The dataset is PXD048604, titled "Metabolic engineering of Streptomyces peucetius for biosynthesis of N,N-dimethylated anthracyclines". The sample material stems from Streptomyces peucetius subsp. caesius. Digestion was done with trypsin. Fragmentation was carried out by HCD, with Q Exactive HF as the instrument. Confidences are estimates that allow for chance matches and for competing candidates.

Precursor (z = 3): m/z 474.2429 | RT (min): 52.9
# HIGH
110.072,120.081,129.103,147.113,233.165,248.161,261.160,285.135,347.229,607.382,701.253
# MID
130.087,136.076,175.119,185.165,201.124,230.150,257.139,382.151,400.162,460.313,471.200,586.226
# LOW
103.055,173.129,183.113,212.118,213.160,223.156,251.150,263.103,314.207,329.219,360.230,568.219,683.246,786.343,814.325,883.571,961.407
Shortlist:
- HFDADDIFLVTK (prob. 99%)
Modified residues: none | Theoretical neutral mass: 1419.7034 Da | Precursor error: +2.4 ppm | Intensity explained: 92% | Bond coverage: 10 of 11 | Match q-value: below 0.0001 | From protein: Aminopeptidase N (pepN, A0ABY6I5E3) | Precursor neutral mass: 1419.707 Da
Interpreted peaks:
| m/z | ion |
|---|---|
| 147.113 | y1 +K |
| 248.161 | y2 +T |
| 347.229 | y3 +V |
| 460.313 | y4 +L |
| 607.382 | y5 +F |
| 285.135 | b2 +HF |
| 400.162 | b3 +D |
| 471.200 | b4 +A |
| 586.226 | b5 +D |
| 701.253 | b6 +D |
| 961.407 | b8 +IF |
| 129.103 | y1-H2O |
| 130.087 | y1-NH3 |
| 230.150 | y2-H2O |
| 329.219 | y3-H2O |
| 382.151 | b3-H2O |
| 568.219 | b5-H2O |
| 683.246 | b6-H2O |
| 257.139 | a2 |
| 173.129 | int(VT-CO) |
| 183.113 | int(VT-H2O) |
| 185.165 | int(LV-CO) |
| 201.124 | int(VT) |
| 213.160 | int(LV) |
| 233.165 | int(IF-CO) |
| 261.160 | int(IF) |
| 263.103 | int(FD) |
| 314.207 | int(LVT) |
| 360.230 | int(FLV) |
| 110.072 | immonium H |
| 120.081 | immonium F |